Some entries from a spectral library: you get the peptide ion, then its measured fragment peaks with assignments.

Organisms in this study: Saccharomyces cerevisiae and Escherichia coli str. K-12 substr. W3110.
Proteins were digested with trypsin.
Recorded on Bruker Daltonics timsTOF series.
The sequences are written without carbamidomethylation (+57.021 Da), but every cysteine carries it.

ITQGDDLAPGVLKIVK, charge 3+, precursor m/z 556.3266
200.137: 263
212.102: 100
250.130: 100
262.130: 114
329.152: 110
339.242: 444
339.249: 159
342.219: 102
359.262: 139 [y3]
389.170: 112
399.115: 133
440.696: 131
442.897: 143
445.248: 124
450.241: 128
453.271: 104
487.253: 143
487.362: 130 [y4]
490.267: 151
495.325: 473
518.192: 122
542.335: 143
547.324: 153
579.283: 175
581.833: 139
589.246: 104
590.300: 145
590.396: 359
595.229: 106
601.369: 216
601.801: 110
602.295: 122
608.427: 139
623.238: 151
625.795: 139
630.272: 141 [b6]
639.341: 110
656.286: 130
658.404: 145
662.889: 118 [y13++]
665.287: 161
680.455: 143
682.303: 255
689.324: 118
699.513: 102 [y6]
700.336: 122
707.486: 126
709.500: 149
711.414: 104 [b14++]
725.346: 131 [b7-H2O]
745.406: 139
749.290: 102
756.534: 145 [y7]
799.468: 137
831.422: 159
852.213: 131
852.903: 139
853.591: 999 [y8]
875.385: 120
897.452: 133
904.404: 102
925.617: 131
971.560: 228
1090.576: 130
Assignment confidence: confident

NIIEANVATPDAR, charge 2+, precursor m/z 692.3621
200.138: 118 [a2]
244.133: 50
246.162: 71
282.191: 66
297.129: 69
298.094: 45
341.215: 181 [b3]
356.215: 46 [IIE internal]
427.182: 50
428.213: 52 [IEAN internal]
433.185: 80
439.236: 72
441.235: 70
442.266: 51
449.229: 68 [y9-NH3++]
454.230: 59
456.205: 44
458.243: 108 [y4]
473.500: 45
476.206: 45
496.262: 67
501.225: 64
506.169: 46
519.723: 49
541.293: 85 [b5]
542.300: 85
551.243: 95
551.702: 59
554.236: 48
556.290: 81
559.283: 180 [y5]
559.297: 79
576.267: 45
578.803: 85 [y11++]
592.828: 61
611.304: 46
627.761: 49
630.317: 456 [y6]
637.288: 64
638.308: 57 [b6-NH3]
641.313: 51
652.295: 70
655.332: 112 [b6]
682.339: 57
684.350: 70
685.277: 54
726.417: 50
729.386: 170 [y7]
747.390: 57
843.428: 400 [y8]
853.403: 92
872.396: 102
914.463: 590 [y9]
945.487: 47
976.038: 51
985.422: 63
1026.477: 64 [y10-NH3]
1043.509: 999 [y10]
1139.589: 61
1156.594: 308 [y11]
1156.632: 61
1167.571: 57
1384.632: 264
1385.692: 138
Assignment confidence: confident

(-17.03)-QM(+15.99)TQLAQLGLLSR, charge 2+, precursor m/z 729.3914
212.106: 24
225.124: 23
230.110: 31
260.081: 27
262.149: 48 [y2]
295.150: 30
339.093: 23
356.146: 25
359.136: 109 [M(+15.99)TQ-H2O internal]
359.183: 26
360.123: 65 [b3]
371.224: 24
377.149: 115 [M(+15.99)TQ internal]
410.928: 41
414.230: 39
442.266: 36
444.152: 61
460.189: 46
464.284: 27
470.168: 248 [b4-H2O]
484.291: 28
488.177: 167 [b4]
488.318: 60 [y4]
490.169: 28
491.260: 50
510.210: 24
516.311: 44
525.263: 38
532.819: 37
537.274: 74
545.339: 489 [y5]
570.373: 28
573.268: 38 [a5]
583.260: 146 [b5-H2O]
601.270: 223 [b5]
614.272: 32
649.404: 24
658.314: 29
658.422: 329 [y6]
669.394: 26
672.301: 137 [b6]
673.311: 176
673.330: 38
712.859: 30
725.118: 43
769.460: 95 [y7-NH3]
785.398: 24
786.480: 471 [y7]
807.418: 36
819.455: 30
840.499: 69 [y8-NH3]
845.467: 44
850.460: 31
857.494: 57
857.518: 999 [y8]
907.475: 24
913.446: 91 [b8]
927.454: 28
931.586: 33
952.587: 26 [y9-H2O]
970.605: 355 [y9]
1099.667: 33
1133.607: 35
1134.627: 45
Assignment confidence: confident